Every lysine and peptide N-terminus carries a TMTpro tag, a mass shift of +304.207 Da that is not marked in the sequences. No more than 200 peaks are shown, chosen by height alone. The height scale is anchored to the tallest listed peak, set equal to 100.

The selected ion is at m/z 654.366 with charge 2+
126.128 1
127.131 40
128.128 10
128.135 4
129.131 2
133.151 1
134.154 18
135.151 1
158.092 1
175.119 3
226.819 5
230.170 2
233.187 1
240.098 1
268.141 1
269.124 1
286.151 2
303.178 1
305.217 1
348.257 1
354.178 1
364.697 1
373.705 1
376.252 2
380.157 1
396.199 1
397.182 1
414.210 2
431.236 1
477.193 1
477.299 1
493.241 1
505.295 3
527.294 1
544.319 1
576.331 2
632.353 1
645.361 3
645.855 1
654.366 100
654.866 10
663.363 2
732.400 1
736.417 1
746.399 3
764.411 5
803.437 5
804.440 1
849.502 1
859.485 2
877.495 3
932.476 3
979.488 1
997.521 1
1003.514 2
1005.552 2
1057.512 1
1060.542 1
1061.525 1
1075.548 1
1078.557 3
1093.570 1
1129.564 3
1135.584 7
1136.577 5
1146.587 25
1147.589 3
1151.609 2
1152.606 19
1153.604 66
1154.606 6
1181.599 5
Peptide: AEASTLQQR - secure, 99%
Molecular formula: C48[13C]7H95N15[15N]2O19; Theoretical neutral mass: 1306.7166 Da; Share of listed intensity explained: 58%; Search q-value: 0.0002; Observed mass: 1306.717 Da; Order not shown by the fragments: none
Annotated peaks:
ion	m/z
p++	654.37
reporter	127.13
reporter	134.15
p++ iso1	654.87
reporter	128.13
y7+	803.44
b5+	764.41
reporter	128.14
y8+	932.48
b5-H2O+	746.40
y1+	175.12
b2+	505.30
b6+	877.50
b1+	376.25
b3+	576.33
b6-H2O+	859.49
y2-NH3+	286.15
reporter	129.13
b7+	1005.55
b4+	663.36
y3-NH3+	414.21
reporter	126.13
y6+	732.40
y2+	303.18
y4+	544.32
reporter	135.15
y3+	431.24
intact tag	305.22
a1+	348.26
y4-NH3+	527.29
a6+	849.50
y1-NH3+	158.09
a5+	736.42
y7+ iso1	804.44
reporter	133.15
a2+	477.30

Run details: For digestion, trypsin was used. Which instrument? Orbitrap Fusion Lumos.